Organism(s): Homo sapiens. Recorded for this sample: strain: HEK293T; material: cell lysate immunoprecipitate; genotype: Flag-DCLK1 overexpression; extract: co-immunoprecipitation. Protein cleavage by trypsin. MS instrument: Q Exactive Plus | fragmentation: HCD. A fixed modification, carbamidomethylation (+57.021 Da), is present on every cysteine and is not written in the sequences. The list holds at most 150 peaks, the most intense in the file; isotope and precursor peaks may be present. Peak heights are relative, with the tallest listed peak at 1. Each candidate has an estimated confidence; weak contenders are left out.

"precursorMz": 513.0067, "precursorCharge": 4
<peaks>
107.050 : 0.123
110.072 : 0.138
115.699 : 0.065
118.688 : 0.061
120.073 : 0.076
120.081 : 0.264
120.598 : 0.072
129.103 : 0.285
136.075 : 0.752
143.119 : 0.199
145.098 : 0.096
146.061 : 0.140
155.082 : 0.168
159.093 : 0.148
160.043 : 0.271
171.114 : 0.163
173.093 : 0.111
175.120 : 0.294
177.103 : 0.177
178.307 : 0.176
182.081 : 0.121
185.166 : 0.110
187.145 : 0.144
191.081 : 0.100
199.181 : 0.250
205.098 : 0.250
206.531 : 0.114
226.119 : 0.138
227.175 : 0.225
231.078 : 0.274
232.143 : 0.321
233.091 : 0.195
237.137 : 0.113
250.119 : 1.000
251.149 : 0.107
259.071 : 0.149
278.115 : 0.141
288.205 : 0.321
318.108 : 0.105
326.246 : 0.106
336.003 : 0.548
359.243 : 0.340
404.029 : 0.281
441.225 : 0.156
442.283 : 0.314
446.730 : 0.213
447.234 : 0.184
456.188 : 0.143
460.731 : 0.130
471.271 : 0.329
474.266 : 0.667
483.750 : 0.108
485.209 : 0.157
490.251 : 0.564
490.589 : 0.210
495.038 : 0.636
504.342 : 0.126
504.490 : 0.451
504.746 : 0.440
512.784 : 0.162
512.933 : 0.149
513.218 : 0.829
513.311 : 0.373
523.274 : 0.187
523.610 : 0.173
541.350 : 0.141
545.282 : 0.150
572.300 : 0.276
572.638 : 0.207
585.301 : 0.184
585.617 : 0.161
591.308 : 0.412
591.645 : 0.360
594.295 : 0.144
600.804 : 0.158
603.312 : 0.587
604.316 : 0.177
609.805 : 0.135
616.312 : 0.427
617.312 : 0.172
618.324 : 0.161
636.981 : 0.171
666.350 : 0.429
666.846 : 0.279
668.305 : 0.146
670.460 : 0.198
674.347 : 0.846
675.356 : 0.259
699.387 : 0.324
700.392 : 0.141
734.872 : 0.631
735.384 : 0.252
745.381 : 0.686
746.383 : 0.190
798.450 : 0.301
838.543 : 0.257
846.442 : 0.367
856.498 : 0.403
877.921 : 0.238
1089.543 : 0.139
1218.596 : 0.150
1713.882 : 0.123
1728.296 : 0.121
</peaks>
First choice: NYGFVHIEDKTAAEDAIR
Confidence: confident, 99%
Modified residues: none
Precursor error: +0.7 ppm
Bond coverage: 15 of 17
Interpreted peaks:
110.072: immonium H
120.081: immonium F
136.075: immonium Y
145.098: int(TA-CO)
155.082: int(TA-H2O)
173.093: int(TA)
175.120: y1
177.103: int(GF-CO)
205.098: int(GF)
237.137: int(VH)
250.119: a2
251.149: int(HI)
278.115: b2
288.205: y2
318.108: b3-NH3
359.243: y3
441.225: int(GFVH)
474.266: y4
490.251: y13+++
490.589: y13+++ M+1
523.274: y14+++
523.610: y14+++ M+1
545.282: y10++
572.300: y15+++
572.638: y15+++ M+1
585.301: y5-H2O
591.308: y16+++
591.645: y16+++ M+1
600.804: y11-H2O++
603.312: y5
604.316: y5 M+1
609.805: y11++
666.350: y12++
666.846: y12++ M+1
674.347: y6
675.356: y6 M+1
734.872: y13++
745.381: y7
746.383: y7 M+1
846.442: y8
1089.543: y10
1218.596: y11